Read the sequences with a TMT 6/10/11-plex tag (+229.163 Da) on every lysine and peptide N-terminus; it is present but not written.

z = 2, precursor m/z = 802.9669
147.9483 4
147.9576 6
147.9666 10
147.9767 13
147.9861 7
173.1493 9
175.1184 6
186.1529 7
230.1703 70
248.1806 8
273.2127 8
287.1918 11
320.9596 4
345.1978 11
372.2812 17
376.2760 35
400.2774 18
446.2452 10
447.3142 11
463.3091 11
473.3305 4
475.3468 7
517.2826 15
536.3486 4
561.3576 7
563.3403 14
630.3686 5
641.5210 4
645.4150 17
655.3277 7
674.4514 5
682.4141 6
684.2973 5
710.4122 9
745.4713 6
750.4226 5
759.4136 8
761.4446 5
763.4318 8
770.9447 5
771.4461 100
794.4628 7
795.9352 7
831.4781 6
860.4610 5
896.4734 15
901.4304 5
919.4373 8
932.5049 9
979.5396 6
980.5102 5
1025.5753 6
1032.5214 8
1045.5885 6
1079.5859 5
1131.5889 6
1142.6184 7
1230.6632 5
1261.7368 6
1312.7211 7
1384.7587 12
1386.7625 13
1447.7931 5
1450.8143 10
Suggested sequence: DTALETALNAK
Probability: 0.99
PTMs: only the fixed ones
Intensity explained: 28%
Cleavages seen: 10 of 10
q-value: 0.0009
Protein match: SWI/SNF related BAF chromatin remodeling complex subunit ATPase 4 (SMARCA4, A0A8C0T0C2)
Residues: 427-437
Precursor neutral mass: 1603.919 Da
Assigned peaks:
376.2760,y(1)
447.3142,y(2)
561.3576,y(3)
674.4514,y(4)
745.4713,y(5)
345.1978,b(1)
446.2452,b(2)
517.2826,b(3)
630.3686,b(4)
759.4136,b(5)
860.4610,b(6)
794.4628,prec-NH3^2
230.1703,intact tag

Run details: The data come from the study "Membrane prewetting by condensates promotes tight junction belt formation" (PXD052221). The sample under study is from Canis lupus familiaris. Digestion enzyme: trypsin. Acquisition was done on Orbitrap Fusion Lumos.